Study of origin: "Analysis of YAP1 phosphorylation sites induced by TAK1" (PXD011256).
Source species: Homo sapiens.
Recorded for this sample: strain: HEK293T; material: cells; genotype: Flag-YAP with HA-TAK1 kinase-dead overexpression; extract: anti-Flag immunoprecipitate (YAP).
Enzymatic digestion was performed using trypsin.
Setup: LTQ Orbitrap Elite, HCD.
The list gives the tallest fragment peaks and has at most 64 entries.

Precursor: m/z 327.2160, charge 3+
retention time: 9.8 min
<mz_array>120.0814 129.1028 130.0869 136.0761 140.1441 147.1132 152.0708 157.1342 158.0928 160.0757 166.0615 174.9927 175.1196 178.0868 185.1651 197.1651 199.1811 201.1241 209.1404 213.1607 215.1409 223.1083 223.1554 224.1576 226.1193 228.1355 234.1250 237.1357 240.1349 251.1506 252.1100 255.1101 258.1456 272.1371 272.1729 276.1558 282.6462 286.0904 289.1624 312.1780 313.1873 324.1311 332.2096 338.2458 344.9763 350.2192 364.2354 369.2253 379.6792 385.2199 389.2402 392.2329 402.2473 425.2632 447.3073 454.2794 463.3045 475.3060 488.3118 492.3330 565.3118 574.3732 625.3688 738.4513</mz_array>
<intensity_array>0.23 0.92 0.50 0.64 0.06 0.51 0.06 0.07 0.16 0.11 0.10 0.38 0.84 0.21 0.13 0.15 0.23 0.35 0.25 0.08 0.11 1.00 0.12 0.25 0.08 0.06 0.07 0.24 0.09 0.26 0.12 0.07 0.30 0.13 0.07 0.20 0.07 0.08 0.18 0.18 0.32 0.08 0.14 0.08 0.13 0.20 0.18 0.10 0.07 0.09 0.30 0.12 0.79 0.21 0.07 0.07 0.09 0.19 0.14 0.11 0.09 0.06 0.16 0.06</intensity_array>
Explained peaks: 129.1028 y1-H2O, 130.0869 y1-NH3, 147.1132 y1, 258.1456 y2-H2O, 276.1558 y2, 313.1873 y5^2, 338.2458 b3-NH3, 350.2192 internal IHV, 364.2354 internal IIH, 389.2402 y3, 463.3045 internal IIHV, 475.3060 b4-NH3, 488.3118 y4, 492.3330 b4, 574.3732 b5-NH3, 625.3688 y5, 738.4513 y6
Call: KIIHVLEK
Probability correct: 0.99
Formula: C46H82N12O11 | Theoretical neutral mass: 978.6226 Da | Share of listed intensity explained: 32% | Bonds covered: 6 of 7 | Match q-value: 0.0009 | Source protein: BAG family molecular chaperone regulator 4 (BAG4, O95429) | Position in protein: 382-389 | Neutral mass: 978.626 Da | Stretches of unproven order: K1-I2